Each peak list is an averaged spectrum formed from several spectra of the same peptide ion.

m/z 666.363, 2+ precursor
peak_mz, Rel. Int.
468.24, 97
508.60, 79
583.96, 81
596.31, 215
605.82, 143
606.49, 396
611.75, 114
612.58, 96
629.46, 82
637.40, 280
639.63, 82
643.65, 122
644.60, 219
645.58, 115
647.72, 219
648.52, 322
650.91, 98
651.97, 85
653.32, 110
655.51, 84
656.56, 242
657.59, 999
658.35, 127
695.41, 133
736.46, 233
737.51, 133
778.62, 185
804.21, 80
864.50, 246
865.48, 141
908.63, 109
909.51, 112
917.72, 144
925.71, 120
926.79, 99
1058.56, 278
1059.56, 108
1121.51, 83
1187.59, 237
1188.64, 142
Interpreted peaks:
| m/z | ion |
|---|---|
| 637.40 | y5 |
| 736.46 | y6 |
| 864.50 | y7 |
| 1058.56 | y9 |
| 468.24 | b3 |
| 596.31 | b4 |
| 695.41 | b5 |
| 909.51 | b7 |
| 657.59 | precursor-H2O++ |
| 737.51 | y6 isotope |
| 865.48 | y7 isotope |
| 1059.56 | y9 isotope |
Proposed peptides:
1. [+144.1021]-EGHQVTLFTR: 99%
Formula: C56[13C]3H94N17[15N]O17 | Explained intensity: 43% | Protein: Chloroplast stem-loop binding protein of 41 kDa b, chloroplastic (CSP41B, Q9SA52) | Protein positions: 76-85 | Protein's organism: Arabidopsis thaliana | Order not shown by the fragments: G2-H3, T6-L7, F8-R10

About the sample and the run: This one is from Arabidopsis thaliana. The technique used to fragment the peptides was CID. The fragment scans are low resolution (about ±0.5 m/z).